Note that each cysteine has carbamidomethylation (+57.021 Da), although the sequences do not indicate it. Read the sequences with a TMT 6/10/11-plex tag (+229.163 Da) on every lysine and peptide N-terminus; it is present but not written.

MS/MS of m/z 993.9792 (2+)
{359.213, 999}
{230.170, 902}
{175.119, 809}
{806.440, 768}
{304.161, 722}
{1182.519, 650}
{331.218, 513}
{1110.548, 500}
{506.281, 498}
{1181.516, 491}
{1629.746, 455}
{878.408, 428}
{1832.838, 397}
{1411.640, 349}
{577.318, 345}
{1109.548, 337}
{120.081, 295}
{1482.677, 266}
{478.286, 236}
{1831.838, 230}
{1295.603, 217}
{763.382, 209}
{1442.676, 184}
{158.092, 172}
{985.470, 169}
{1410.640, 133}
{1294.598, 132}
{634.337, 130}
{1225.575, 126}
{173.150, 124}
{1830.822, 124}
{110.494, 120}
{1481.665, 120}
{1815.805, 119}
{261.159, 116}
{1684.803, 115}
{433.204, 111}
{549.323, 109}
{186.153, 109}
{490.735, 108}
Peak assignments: 175.119: y1, 304.161: y2, 433.204: y3, 806.440: y6, 1109.548: y9, 1410.640: y12, 1481.665: y13, 359.213: b1, 506.281: b2, 577.318: b3, 634.337: b4, 763.382: b5, 878.408: b6, 1181.516: b9, 1294.598: b10, 158.092: y1-NH3, 331.218: a1, 478.286: a2, 549.323: a3, 985.470: prec-NH3(2+), 261.159: LF internal, 120.081: imm. F, 230.170: cleaved tag, 1182.519: b9 isotope
Match: EFAGEDTSDLFLEER 99%
Elemental formula: C84[13C]4H132N19[15N]O32
Calculated mass: 1985.9421 Da
Precursor error: +0.9 ppm
Share of listed intensity explained: 73%
Cleavages seen: 11 of 14
Order not shown by the fragments: T7-D9, F11-L12

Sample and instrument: Sample species: Rattus norvegicus. Proteolytic enzyme: trypsin. Mass spectrometer: Q Exactive. Fragmentation method: HCD.